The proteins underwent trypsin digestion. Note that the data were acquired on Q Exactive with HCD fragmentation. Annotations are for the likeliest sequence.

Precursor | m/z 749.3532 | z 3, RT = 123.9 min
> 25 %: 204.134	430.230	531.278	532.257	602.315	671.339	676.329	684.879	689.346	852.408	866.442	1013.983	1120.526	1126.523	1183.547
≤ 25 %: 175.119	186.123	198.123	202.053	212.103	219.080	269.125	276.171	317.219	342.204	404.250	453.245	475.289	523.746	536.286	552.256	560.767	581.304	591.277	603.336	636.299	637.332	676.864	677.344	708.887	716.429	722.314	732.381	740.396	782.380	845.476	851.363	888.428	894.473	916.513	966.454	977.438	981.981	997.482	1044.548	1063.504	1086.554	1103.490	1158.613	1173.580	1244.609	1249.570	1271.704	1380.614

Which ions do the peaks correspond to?
- 204.134: y2
- 430.230: y4
- 531.278: y5
- 602.315: y6
- 689.346: y7
- 852.408: y8
- 966.454: y9
- 1063.504: y10
- 532.257: y10++
- 1120.526: y11
- 560.767: y11++
- 1249.570: y12
- 1380.614: y13
- 276.171: b2
- 536.286: b4
- 637.332: b5
- 866.442: b7
- 997.482: b8
- 1126.523: b9
- 1183.547: b10
- 186.123: y2-H2O
- 671.339: y7-H2O
- 523.746: y10-NH3++
- 552.256: y11-NH3++
- 977.438: y18-NH3++
- 212.103: int(PN)
- 269.125: int(GPN)
- 591.277: int(PYTTQ)
- 722.314: int(PYTTQM)

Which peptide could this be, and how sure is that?
* KFPYTTQMEGPNYSATPEGK - 99%

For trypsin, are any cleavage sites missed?
1, namely after K1.

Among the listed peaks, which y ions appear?
y2, y4, y5, y6, y7, y8, y9, y10, y11, y12 and y13.